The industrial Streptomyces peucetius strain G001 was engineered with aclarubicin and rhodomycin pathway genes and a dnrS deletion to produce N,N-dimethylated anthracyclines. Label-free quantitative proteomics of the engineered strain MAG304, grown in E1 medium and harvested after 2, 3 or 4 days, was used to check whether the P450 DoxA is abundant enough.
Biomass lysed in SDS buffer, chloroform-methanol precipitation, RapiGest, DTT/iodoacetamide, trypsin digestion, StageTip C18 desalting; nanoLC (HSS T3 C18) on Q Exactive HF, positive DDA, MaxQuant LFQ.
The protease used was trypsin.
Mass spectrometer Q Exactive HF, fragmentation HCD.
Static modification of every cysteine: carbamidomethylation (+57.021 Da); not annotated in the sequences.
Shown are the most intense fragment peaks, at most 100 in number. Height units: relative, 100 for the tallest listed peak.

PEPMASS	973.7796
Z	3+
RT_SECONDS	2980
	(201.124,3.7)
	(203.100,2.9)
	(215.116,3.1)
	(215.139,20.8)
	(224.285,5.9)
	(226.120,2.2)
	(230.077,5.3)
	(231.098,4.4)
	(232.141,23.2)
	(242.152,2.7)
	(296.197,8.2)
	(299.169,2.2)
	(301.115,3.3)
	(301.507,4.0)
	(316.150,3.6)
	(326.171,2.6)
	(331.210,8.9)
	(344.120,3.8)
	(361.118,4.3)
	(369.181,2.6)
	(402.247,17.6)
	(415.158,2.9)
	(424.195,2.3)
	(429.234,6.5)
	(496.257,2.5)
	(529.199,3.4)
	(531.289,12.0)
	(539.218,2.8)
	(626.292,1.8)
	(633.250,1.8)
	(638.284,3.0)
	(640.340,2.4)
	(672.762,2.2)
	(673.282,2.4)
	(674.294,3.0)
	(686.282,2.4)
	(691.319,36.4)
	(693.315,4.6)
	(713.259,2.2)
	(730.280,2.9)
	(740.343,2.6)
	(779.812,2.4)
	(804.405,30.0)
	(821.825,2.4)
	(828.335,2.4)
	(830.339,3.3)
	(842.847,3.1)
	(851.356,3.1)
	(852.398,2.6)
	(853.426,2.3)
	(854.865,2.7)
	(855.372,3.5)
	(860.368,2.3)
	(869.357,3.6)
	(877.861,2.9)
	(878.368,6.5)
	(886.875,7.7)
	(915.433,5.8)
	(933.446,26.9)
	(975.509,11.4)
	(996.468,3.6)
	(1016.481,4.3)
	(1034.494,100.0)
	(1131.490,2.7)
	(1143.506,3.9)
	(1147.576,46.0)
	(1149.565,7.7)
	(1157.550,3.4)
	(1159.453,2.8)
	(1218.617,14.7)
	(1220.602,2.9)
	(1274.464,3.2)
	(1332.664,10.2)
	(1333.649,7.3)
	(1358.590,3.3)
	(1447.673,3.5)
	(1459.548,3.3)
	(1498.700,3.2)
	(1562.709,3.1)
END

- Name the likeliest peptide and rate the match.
  #1 LTVDGTAGHGSM(+15.99)TNNDNAITELCEAVGR (almost certain, 99%)

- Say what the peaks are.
  201.124: int TV
203.100: int TE-CO
215.116: y2-NH3
215.139: b2
230.077: int ND
231.098: int TE
232.141: y2
296.197: b3-H2O
299.169: int NAI
301.115: int DNA
316.150: int TVD
331.210: y3
344.120: int NND
361.118: int CEA
402.247: y4
415.158: int NDNA
429.234: b4
531.289: y5
640.340: b7-H2O
674.294: y6-NH3
691.319: y6
804.405: y7
842.847: b17-NH3++
851.356: b17++
877.861: b18-H2O++
878.368: b18-NH3++
886.875: b18++
915.433: y8-H2O
933.446: y8
996.468: b11
1016.481: y9-H2O
1034.494: y9
1131.490: y21++
1143.506: b12
1147.576: y10
1218.617: y11
1332.664: y12
1358.590: b14
1447.673: y13

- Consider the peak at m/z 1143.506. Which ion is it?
  m/z 1143.506 is assigned as b12, that is, the first 12 residues (LTVDGTAGHGSM), charge 1+.